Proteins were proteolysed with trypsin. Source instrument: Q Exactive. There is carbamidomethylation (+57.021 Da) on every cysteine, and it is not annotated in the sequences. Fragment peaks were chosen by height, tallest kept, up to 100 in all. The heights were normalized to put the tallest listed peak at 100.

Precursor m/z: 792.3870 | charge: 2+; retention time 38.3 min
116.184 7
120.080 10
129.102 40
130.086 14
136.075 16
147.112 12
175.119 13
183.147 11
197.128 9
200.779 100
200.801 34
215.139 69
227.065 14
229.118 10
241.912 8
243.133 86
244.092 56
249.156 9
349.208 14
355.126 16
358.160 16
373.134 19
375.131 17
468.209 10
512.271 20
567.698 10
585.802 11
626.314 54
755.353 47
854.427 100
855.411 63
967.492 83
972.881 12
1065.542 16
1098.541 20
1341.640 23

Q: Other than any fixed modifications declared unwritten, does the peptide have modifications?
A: Negative.

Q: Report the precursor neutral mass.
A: The neutral mass is 1582.759 Da, from (m/z − 1.00728) × 2.

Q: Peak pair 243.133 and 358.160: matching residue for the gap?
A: That is a gap of 115.027, so it matches aspartate (D) (residue mass 115.027).

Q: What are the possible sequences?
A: IEDQMIVENYTTK [very strong]

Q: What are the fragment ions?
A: 129.10: y1-H2O, 130.09: y1-NH3, 136.08: imm(Y), 147.11: y1, 215.14: a2, 229.12: internal-VE, 243.13: b2, 244.09: internal-DQ, 349.21: y3, 355.13: internal-EDQ-H2O, 358.16: b3, 373.13: internal-EDQ, 375.13: internal-DQM, 468.21: b4-H2O, 512.27: y4, 626.31: y5, 755.35: y6, 854.43: y7, 1098.54: y9, 1341.64: y11

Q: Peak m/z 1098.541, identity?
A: m/z 1098.541 = y9; the last 9 residues (MIVENYTTK), charge 1+.

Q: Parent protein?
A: Uncharacterized protein LOC724536 (724536, A0A7M7LIA9), residues 22 to 34.

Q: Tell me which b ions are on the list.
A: b2 and b3.

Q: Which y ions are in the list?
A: y1, y3, y4, y5, y6, y7, y9 and y11.